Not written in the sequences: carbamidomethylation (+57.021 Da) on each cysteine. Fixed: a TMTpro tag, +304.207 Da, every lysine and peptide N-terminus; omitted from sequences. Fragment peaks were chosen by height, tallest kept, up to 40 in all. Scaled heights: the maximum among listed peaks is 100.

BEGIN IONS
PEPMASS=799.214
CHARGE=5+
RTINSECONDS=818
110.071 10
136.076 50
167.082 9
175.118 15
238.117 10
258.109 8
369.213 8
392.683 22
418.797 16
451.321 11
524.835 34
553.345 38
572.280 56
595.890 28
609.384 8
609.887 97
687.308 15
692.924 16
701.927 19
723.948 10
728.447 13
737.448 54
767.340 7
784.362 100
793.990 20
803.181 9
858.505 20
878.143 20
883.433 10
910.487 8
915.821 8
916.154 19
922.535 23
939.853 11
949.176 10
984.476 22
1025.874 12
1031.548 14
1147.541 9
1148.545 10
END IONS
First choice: KVPDGLPSALEQLYMEHNNVYTVPDSYFR isolated at M+1, probability 0.70 or KVPDGLPSALEQLYMEHNN[Deamidated]VYTVPDSYFR, probability 0.10 or KVPDGLPSALEQLYMEHN[Deamidated]NVYTVPDSYFR, probability 0.10
Species: Homo sapiens
Observed mass: 3991.034 Da (M+1 peak)
Identified fragments, taking the likeliest candidate:
immonium H: 110.071
immonium Y: 136.076
y1: 175.118
internal EQ: 258.109
internal LPSA: 369.213
y6++: 392.683
b2++: 418.797
b4++: 524.835
b5++: 553.345
y4: 572.280
b6++: 609.887
y5: 687.308
b8-H2O++: 692.924
b8++: 701.927
b9-H2O++: 728.447
b9++: 737.448
y6-NH3: 767.340
y6: 784.362
b10++: 793.990
b11++: 858.505
y7: 883.433
b19+++: 915.821
b19+++ isotope: 916.154
b12++: 922.535
y8: 984.476
y9: 1147.541
y9 isotope: 1148.545

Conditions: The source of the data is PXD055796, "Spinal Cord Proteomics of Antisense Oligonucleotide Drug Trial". The sample was sourced from Homo sapiens. Post-mortem spinal cord tissue from C9orf72 ALS patients treated with the antisense oligonucleotide BIIB078, untreated C9orf72 ALS cases and controls was profiled by global proteomics to assess target engagement and proteome changes. Samples were TMT-multiplexed in two batches, each fractionated offline by high-pH reversed-phase chromatography. Urea lysis, LysC/trypsin digestion, HLB desalting, TMT labelling with a pooled internal standard per batch, high-pH reversed-phase offline fractionation, nano C18 180-min gradient, data-dependent HCD MS/MS on Orbitrap Astral. The sample: run type: fraction series; material: spinal cord tissue; extract: high-pH reversed-phase peptide fraction; fraction: 05. Protein cleavage by trypsin. MS2 spectra: HCD, acquired on Orbitrap Astral.